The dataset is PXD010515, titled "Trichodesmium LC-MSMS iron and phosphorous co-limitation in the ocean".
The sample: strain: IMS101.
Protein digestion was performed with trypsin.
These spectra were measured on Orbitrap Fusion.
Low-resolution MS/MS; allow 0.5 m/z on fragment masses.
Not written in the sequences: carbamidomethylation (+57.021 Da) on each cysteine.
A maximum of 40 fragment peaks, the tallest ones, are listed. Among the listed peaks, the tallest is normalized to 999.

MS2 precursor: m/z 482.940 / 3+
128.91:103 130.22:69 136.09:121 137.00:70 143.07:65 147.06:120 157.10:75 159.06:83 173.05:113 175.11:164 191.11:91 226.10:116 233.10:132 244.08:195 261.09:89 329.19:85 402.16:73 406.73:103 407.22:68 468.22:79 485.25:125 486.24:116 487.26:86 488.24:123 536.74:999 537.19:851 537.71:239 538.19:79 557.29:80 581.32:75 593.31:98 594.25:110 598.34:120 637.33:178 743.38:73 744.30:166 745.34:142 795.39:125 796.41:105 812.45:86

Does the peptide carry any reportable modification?
No modifications to list.

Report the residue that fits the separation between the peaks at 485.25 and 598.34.
The observed gap, 113.09, agrees with the residue mass of leucine or isoleucine (L/I), 113.08.

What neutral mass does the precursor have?
1445.798 Da, found by subtracting 1.00728 from the m/z and multiplying the difference by 3.

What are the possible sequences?
SSSLPYTIIRPGR 0.99

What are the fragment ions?
y3 = 329.19, y4 = 485.25, y5 = 598.34, y7 = 812.45, y7^2+ = 406.73, y8^2+ = 488.24, y9^2+ = 536.74, y10^2+ = 593.31, y4-NH3 = 468.22, y5-NH3 = 581.32, b3-H2O = 244.08, a2 = 147.06, y1 or b2 = 175.11, y11^2+ or b12^2+ = 637.33, imm Y = 136.09

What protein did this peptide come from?
Male sterility-like (Tery_4583, Q10W15), residues 178 to 190.

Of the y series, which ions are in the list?
y3, y4, y5, y7, y8, y9 and y10.

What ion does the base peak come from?
The ion observed at m/z 536.74 is y9^2+. It represents the last 9 residues (PYTIIRPGR), charge 2+.

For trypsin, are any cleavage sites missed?
None were missed.